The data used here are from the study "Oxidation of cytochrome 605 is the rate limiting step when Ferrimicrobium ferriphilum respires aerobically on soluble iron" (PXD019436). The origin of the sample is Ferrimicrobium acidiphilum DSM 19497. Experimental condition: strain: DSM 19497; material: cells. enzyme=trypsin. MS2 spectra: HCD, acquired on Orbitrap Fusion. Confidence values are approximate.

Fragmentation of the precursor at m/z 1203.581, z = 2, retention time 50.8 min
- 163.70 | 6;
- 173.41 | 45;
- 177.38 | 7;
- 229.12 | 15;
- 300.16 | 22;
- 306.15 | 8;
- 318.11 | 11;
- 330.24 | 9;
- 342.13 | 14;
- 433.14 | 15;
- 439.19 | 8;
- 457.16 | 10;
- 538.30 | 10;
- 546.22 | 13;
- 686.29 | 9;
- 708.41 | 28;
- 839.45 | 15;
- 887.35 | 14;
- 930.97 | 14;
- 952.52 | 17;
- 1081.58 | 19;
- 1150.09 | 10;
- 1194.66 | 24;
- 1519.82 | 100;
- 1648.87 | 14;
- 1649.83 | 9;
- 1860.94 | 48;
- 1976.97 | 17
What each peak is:
m/z 229.12: b2
m/z 300.16: b3
m/z 318.11: int DAM
m/z 342.13: int PDE
m/z 433.14: int DAMD
m/z 439.19: int PDEP
m/z 457.16: int DPDE
m/z 538.30: y4
m/z 546.22: b5
m/z 708.41: y6
m/z 839.45: y7
m/z 887.35: b8
m/z 930.97: y16 2+
m/z 952.52: y8
m/z 1081.58: y9
m/z 1194.66: y10
m/z 1519.82: y13
m/z 1648.87: y14
m/z 1860.94: y16
Rank 1: IDAMDPDEPEVLELMGLSLYR
Estimated confidence: 99%
Modified residues: none
Chemical formula: C105H168N24O36S2
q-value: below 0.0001
Protein match: Uncharacterized protein (FEAC_02160, A0A0D8FY12)
Protein positions: 179-199
Organism: Ferrimicrobium acidiphilum